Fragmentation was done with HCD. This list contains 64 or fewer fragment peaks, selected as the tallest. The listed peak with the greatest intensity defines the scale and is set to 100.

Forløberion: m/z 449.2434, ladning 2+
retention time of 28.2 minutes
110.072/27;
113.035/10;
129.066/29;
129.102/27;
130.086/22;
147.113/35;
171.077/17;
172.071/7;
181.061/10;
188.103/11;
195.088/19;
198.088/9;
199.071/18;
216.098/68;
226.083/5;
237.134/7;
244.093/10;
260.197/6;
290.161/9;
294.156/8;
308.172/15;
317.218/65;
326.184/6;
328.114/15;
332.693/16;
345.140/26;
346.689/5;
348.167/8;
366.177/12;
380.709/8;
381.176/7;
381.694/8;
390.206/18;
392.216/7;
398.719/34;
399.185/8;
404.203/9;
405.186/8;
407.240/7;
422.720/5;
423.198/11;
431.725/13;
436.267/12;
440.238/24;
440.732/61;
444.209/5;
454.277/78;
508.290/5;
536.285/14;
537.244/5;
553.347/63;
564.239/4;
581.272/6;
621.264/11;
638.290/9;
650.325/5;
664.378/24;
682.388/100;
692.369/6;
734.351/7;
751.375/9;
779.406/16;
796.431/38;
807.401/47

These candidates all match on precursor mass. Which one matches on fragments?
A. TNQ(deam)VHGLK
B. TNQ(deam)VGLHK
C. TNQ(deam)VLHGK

A
Matched b and y fragment ions: 14 for A, 10 for B and 10 for C.

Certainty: 99%
Peak labels:
110.072  Imm-H
129.102  y1-H2O
130.086  y1-NH3
147.113  y1
188.103  a2
195.088  int. HG
198.088  b2-H2O
199.071  b2-NH3
216.098  b2
237.134  int. VH
244.093  int. NQ(deam)
260.197  y2
294.156  int. VHG
308.172  int. HGL
317.218  y3
328.114  b3-NH3
345.140  b3
366.177  int. Q(deam)VH
390.206  y7-NH3²⁺
398.719  y7²⁺
407.240  int. VHGL
423.198  int. Q(deam)VHG
436.267  y4-H2O
440.238  parent-H2O²⁺
440.732  parent-NH3²⁺
444.209  b4
454.277  y4
553.347  y5
564.239  b5-NH3
581.272  b5
621.264  b6-NH3
638.290  b6
682.388  y6
734.351  b7-NH3
751.375  b7
779.406  y7-NH3
796.431  y7